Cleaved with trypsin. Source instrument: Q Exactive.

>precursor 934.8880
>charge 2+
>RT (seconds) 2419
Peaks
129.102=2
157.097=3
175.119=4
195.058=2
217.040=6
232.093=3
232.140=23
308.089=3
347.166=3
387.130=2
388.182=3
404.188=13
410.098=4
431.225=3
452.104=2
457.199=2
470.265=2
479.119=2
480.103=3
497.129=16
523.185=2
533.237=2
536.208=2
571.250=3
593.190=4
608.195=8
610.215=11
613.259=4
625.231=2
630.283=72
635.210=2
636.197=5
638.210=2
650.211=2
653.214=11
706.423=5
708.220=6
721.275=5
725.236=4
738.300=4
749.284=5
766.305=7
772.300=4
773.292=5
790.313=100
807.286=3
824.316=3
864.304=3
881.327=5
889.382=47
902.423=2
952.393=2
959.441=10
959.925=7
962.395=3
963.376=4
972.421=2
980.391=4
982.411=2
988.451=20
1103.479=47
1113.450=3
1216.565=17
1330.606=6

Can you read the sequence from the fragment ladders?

The neutral mass of the precursor (m/z 934.8880, 2+) is 1867.761 Da.

y series from the C-terminal end, starting value H2O + H+ (19.018):
y1 175.119: +156.101 = R
y2 232.140: +57.021 = G
y3 347.166: +115.026 = D
y4 404.188: +57.022 = G
y6 630.283: +226.095 = a gap that could be E + P
y7 790.313: +160.030 = C(+57.02)
y8 889.382: +99.069 = V
y9 988.451: +99.069 = V
y10 1103.479: +115.028 = D
y11 1216.565: +113.086 = L/I
y12 1330.606: +114.041 = N
From the final y ion to the full peptide (MH+): 538.16 = a gap (residues unknown)

b fragments, read from the N-terminus, starting with one proton (1.007):
b ion 157.097: +156.090 = a gap that could be R, or G + V
b ion 388.182: +231.085 = a gap that could be A + C(+57.02)
b ion 653.214: +265.032 = a gap (residues unknown)
b ion 766.305: +113.091 = L/I
b ion 881.327: +115.022 = D
b ion 980.391: +99.064 = V

Across the two ladders, b 388.182 to the complement of y 1330.606: 150.99 = C(+47.98)

These singly charged ions give only part of the sequence: [156.090 Da][231.085 Da]C[Trioxidation]NLDVVC[Carbamidomethyl][226.095 Da]GDGR. Each L may be isoleucine.

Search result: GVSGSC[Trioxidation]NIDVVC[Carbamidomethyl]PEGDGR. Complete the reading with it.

156.090 = GV (calculated 156.090)
231.085 = SGS (calculated 231.086)
226.095 = PE (calculated 226.095)
Total: 1867.768 Da calculated, 1867.761 Da from the precursor.

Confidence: good, 90%
Matched peaks:
  129.102 a2
  157.097 b2
  175.119 y1
  232.093 internal SGS
  232.140 y2
  347.166 y3
  387.130 internal C[Carbamidomethyl]PE
  388.182 b5
  404.188 y4
  410.098 internal GSC[Trioxidation]N
  613.259 y6-17
  630.283 y6
  635.210 b7-18
  636.197 b7-17
  653.214 b7
  766.305 b8
  772.300 y7-18
  773.292 y7-17
  790.313 y7
  864.304 b9-17
  881.327 b9
  889.382 y8
  962.395 b10-18
  963.376 b10-17
  980.391 b10
  988.451 y9
  1103.479 y10
  1216.565 y11
  1330.606 y12